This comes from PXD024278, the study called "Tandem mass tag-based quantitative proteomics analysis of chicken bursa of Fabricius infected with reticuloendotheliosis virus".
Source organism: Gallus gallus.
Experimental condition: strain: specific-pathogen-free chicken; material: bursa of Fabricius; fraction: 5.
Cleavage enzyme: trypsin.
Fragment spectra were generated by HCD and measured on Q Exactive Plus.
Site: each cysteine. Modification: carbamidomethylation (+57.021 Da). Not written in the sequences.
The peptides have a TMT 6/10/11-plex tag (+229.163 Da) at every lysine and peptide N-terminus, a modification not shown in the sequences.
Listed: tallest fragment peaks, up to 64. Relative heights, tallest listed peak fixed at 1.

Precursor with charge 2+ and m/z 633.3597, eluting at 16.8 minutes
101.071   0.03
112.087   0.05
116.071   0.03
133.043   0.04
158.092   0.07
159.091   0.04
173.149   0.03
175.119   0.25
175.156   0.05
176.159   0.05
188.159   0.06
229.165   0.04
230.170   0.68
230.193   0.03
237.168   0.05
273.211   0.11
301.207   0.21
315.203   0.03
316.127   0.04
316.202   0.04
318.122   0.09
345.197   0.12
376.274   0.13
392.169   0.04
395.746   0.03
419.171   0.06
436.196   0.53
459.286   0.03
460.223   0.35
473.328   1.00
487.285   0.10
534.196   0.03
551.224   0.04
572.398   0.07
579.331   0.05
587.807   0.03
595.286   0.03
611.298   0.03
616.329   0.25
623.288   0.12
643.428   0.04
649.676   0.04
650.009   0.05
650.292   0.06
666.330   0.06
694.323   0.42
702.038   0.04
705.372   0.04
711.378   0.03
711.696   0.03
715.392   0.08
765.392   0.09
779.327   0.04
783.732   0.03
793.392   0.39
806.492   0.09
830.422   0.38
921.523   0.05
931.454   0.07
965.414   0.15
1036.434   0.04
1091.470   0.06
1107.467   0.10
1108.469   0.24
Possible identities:
- DDYAVPK - secure, 99%
Share of listed intensity explained: 47%
Cleavages seen: 6 of 6
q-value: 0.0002
Protein match: Docking protein 2 (DOK2, A0A8V0ZAN7)
Location: 499-505
Protein's organism: Gallus gallus
Neutral mass: 1264.705 Da
Interpreted peaks: 230.170 whole tag, 345.197 b1, 376.274 y1, 460.223 b2, 473.328 y2, 572.398 y3, 595.286 a3, 623.288 b3, 643.428 y4, 666.330 a4, 694.323 b4, 765.392 a5, 793.392 b5, 806.492 y5, 921.523 y6